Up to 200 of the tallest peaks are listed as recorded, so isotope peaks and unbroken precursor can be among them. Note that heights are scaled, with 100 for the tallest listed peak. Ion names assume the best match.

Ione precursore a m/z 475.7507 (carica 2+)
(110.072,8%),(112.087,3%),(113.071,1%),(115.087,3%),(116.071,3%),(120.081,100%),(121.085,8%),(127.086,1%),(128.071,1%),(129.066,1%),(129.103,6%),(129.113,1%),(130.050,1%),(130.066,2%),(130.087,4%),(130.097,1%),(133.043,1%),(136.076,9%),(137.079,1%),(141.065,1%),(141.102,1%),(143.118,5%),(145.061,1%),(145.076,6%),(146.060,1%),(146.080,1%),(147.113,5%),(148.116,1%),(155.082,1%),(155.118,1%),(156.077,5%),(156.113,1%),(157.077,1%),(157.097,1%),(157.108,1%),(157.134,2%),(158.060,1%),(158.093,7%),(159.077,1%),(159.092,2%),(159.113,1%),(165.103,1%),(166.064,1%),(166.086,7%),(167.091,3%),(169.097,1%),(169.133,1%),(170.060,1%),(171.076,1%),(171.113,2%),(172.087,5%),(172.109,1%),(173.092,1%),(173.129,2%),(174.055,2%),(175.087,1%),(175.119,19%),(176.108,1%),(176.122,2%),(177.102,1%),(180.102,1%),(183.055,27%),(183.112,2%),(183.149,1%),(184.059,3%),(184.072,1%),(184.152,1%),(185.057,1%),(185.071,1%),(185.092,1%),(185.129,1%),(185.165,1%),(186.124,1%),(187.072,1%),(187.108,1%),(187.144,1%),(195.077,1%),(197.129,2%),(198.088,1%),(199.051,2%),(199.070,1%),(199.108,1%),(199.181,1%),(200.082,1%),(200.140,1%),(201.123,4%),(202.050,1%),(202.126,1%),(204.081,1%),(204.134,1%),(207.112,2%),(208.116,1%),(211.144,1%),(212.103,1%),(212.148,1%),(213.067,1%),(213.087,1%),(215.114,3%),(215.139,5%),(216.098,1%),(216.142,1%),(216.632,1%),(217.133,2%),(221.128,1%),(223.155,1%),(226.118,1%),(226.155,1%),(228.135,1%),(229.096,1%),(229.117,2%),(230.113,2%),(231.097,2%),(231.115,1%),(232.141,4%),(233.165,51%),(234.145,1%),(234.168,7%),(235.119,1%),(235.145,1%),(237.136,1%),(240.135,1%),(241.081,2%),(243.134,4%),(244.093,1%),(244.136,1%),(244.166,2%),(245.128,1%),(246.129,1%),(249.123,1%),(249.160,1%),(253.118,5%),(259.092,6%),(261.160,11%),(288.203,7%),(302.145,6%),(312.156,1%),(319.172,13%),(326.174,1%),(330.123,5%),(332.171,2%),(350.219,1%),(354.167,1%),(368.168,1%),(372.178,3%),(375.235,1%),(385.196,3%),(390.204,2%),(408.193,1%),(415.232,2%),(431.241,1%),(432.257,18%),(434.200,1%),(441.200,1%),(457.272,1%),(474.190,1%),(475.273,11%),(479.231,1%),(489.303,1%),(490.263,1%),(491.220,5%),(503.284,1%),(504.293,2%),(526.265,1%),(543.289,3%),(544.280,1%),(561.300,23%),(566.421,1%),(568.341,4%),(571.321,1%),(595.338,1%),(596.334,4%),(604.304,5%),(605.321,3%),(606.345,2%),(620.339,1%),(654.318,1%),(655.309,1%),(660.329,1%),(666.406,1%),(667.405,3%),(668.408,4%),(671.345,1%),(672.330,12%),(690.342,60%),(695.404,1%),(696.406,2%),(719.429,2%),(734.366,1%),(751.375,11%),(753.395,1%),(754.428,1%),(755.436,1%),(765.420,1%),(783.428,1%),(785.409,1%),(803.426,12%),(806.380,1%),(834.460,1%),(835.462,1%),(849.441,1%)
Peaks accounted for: 112.087 imm R-NH3; 120.081 imm F; 121.085 imm F M+1; 129.113 imm R; 145.061 SG internal; 157.108 y1-H2O; 158.093 y1-NH3; 173.129 IS-CO internal; 175.119 y1; 176.122 y1 M+1; 183.112 IS-H2O internal; 201.123 IS internal; 202.126 IS internal M+1; 215.114 y2-NH3; 215.139 LE-CO internal; 216.142 LE-CO internal M+1; 216.632 y4(2+); 231.097 EE-CO internal; 232.141 y2; 233.165 a2; 234.168 a2 M+1; 241.081 EE-H2O internal; 243.134 LE internal; 244.136 LE internal M+1; 259.092 EE internal; 261.160 b2; 302.145 y3-NH3; 319.172 y3; 354.167 LEE-H2O internal; 372.178 LEE internal; 390.204 b3; 415.232 y4-NH3; 432.257 y4; 543.289 y5-H2O; 561.300 y5; 672.330 y6-H2O; 690.342 y6; 785.409 y7-H2O; 803.426 y7
Sequence: FLEEISGR - 99%
Mods: none; Formula: C42H67N11O14; Calculated monoisotopic mass: 949.4869 Da; Precursor error: -0.1 ppm; Bond coverage: 7 of 7; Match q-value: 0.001; Neutral mass: 949.487 Da; Order taken from the database: none

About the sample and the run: The study covers Spodoptera frugiperda and Trichoplusia ni. Recorded for this sample: strain: Sf21; material: cells; extract: tryptic peptides, high pH reversed-phase prefractionated; method: MaxQuant Andromeda peak list, HCD FTMS. The protease here was trypsin. Peaks come from MaxQuant's processed lists, in which most multiply charged fragments are given as 1+.